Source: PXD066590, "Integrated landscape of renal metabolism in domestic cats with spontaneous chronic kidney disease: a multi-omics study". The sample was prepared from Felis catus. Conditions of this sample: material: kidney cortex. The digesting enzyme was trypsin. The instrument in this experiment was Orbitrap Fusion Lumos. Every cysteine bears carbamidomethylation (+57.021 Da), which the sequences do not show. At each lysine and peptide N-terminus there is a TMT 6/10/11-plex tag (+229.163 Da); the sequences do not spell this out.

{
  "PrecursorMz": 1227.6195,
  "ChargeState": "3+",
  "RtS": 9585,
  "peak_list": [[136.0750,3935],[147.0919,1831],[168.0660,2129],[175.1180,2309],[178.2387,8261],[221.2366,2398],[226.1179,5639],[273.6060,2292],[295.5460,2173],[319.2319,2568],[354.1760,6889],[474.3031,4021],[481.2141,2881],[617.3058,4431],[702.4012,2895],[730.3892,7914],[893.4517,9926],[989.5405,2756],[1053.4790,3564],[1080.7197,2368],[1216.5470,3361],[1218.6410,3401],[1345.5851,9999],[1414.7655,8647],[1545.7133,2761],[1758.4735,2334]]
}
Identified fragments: 175.12 -> y1 | 474.30 -> y4 | 989.54 -> y8 | 1218.64 -> y10 | 1414.77 -> y12 | 617.31 -> b4 | 730.39 -> b5 | 893.45 -> b6 | 1053.48 -> b7 | 1216.55 -> b8 | 1345.59 -> b9 | 1545.71 -> b11 | 226.12 -> internal PQ | 354.18 -> internal PQQ | 136.08 -> immonium Y
Candidate peptides:
* GDSQLYCYEVTPQQPALSPVTQCLLESVLR | 90%
Mods: only the fixed ones | Elemental formula: C158[13C]4H259N40[15N]O52S2 | Theoretical neutral mass: 3679.8429 Da | Mass error: -1.7 ppm | Intensity explained: 71% | Protein match: Coronin (LOC101093982, A0ABI7WHQ9) | Location: 281-310 | Protein's organism: Felis catus | Neutral mass: 3679.837 Da | Residues whose order the peaks leave open: G1-Q4, V10-T11, P12-S18, P19-V20, T21-Q22, C23-E26, S27-L29